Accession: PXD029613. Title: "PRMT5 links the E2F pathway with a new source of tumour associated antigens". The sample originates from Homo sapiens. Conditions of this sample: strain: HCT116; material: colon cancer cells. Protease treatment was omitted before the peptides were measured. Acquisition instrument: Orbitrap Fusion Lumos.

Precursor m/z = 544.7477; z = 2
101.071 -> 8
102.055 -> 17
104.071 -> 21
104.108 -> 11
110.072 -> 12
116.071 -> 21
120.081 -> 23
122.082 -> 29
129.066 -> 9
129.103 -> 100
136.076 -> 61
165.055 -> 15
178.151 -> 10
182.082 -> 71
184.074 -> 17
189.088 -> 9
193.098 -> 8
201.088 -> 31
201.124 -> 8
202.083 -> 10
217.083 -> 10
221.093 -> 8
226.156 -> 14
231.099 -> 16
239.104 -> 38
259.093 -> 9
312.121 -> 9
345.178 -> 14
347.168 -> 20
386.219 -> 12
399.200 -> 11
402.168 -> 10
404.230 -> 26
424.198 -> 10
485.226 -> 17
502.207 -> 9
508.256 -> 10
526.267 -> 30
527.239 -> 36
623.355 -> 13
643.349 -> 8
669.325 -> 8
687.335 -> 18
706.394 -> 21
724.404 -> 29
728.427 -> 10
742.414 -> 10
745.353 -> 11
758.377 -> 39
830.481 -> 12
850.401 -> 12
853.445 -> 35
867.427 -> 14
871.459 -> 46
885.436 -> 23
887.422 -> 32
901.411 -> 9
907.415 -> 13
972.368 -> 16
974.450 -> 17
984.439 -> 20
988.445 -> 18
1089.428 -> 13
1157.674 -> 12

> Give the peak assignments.
182.082: y1 +Y
239.104: y2 +G
402.168: y3 +Y
643.349: y5 +KI
758.377: y6 +D
887.422: y7 +E
974.450: y8 +S
202.083: b2 +NS
687.335: b6
850.401: b7 +Y
907.415: b8 +G
221.093: y2-H2O
184.074: b2-H2O
669.325: b6-H2O
102.055: imm E
136.076: imm Y

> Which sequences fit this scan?
NSEDKIYGY
Match confidence: confident, 99%
Other candidates: n/a

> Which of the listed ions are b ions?
b2, b6, b7 and b8.

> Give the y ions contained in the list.
y1, y2, y3, y5, y6, y7 and y8.

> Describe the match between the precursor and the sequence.
Since the calculated m/z is 544.7484, the error works out to -1.2 ppm.

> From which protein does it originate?
Tetratricopeptide repeat protein 14 (TTC14, Q96N46), residues 636 to 644.